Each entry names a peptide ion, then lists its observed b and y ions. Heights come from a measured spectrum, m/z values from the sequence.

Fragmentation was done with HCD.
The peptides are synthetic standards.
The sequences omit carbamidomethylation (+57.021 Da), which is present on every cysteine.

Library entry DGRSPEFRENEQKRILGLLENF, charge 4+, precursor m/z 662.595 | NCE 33
166.086:63 y1+
173.056:1 b2+
280.129:29 y2+
409.172:2 y3+
416.189:2 b4+
473.230:3 b8++
513.242:1 b5+
525.295:14 y13+++
537.752:2 b9++
577.284:4 b14+++
594.773:2 b10++
614.978:3 b15+++
642.284:17 b6+
652.673:5 b16+++
659.295:7 b11++
671.680:21 b17+++
709.375:84 b18+++
723.324:1 b12++
747.070:60 b19+++
790.084:100 b20+++
805.445:2 y7+
828.098:40 b21+++
1063.559:1 b18++

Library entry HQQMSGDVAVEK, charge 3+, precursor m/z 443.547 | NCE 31
147.113:20 y1+
197.595:4 b3++
266.125:45 b2+
273.168:4 y5++
276.155:34 y2+
306.632:12 b5++
375.224:31 y3+
394.183:100 b3+
446.261:72 y4+
525.224:39 b4+
545.329:28 y5+
660.356:15 y6+
669.277:4 b6+
717.378:44 y7+
784.304:35 b7+
804.410:34 y8+
883.373:5 b8+

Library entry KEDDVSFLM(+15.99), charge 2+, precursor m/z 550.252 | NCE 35
166.053:100 y1+
258.145:3 b2+
279.137:32 y2+
337.653:1 b6++
373.172:4 b3+
426.206:2 y3+
488.199:6 b4+
513.238:2 y4+
587.267:6 b5+
612.306:1 y5+
674.299:6 b6+
821.368:13 b7+
934.452:6 b8+

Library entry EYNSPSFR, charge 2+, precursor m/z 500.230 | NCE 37
175.119:41 y1+
253.640:11 y4++
293.113:4 b2+
322.187:9 y2+
409.219:34 y3+
506.272:100 y4+
593.304:51 y5+
707.347:68 y6+
870.410:3 y7+

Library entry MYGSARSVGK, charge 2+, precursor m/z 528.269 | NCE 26
147.113:5 y1+
204.134:12 y2+
295.111:20 b2+
303.203:1 y3+
352.133:5 b3+
352.706:1 y7++
381.217:11 y8++
439.165:2 b4+
462.749:37 y9++
546.336:3 y5+
617.373:6 y6+
666.303:1 b6+
704.405:7 y7+
753.335:2 b7+
761.426:100 y8+
852.403:15 b8+
909.425:9 b9+
924.490:32 y9+